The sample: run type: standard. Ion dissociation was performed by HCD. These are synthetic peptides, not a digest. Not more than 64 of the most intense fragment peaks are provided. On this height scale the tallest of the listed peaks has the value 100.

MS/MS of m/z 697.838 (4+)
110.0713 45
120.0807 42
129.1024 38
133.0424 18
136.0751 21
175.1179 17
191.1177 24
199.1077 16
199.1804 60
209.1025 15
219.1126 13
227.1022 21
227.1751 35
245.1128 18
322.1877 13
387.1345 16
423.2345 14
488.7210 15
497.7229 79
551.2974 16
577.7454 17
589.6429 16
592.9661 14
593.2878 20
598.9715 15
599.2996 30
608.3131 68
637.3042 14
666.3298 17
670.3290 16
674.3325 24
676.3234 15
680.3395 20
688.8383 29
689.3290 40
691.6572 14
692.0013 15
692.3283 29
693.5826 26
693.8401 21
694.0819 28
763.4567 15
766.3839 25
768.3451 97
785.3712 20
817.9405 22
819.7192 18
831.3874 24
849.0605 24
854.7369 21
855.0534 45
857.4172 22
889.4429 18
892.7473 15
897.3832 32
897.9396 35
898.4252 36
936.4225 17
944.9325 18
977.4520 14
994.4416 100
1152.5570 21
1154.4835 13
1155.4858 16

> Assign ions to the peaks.
y1: 175.12
y2: 322.19
y3: 423.23
y4: 551.30
y5: 608.31
y6: 768.35
y7: 897.38
y8: 994.44
y8++: 497.72
y9: 1154.48
y9++: 577.75
y16++: 944.93
y20+++: 785.37
y22+++: 854.74
b2: 227.18
b7: 763.46
b15++: 817.94
b16++: 897.94
b16+++: 598.97
b18+++: 674.33
y8-H2O++: 488.72
y16-NH3++: 936.42
b16-NH3++: 889.44
a2: 199.18
p-NH3++++: 693.58
int(AF-CO): 191.12
int(PE-CO): 199.11
int(AH): 209.10
int(AF): 219.11
int(PE): 227.10
int(EC(cam)P): 387.13
imm(H): 110.07
imm(F): 120.08
imm(C(cam)): 133.04
y9 iso1: 1155.49

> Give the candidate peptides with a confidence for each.
1) LLAHQTVHTGTKAFEC(cam)PEC(cam)GQTFR, 0.99

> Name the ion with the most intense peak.
That's y8 at m/z 994.4416, in other words the last 8 residues (PECGQTFR), charge 1+.

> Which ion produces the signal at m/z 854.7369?
That peak, m/z 854.7369, is y22+++: the last 22 residues (AHQTVHTGTKAFECPECGQTFR), charge 3+.

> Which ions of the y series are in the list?
y1, y2, y3, y4, y5, y6, y7, y8, y9, y16, y20 and y22.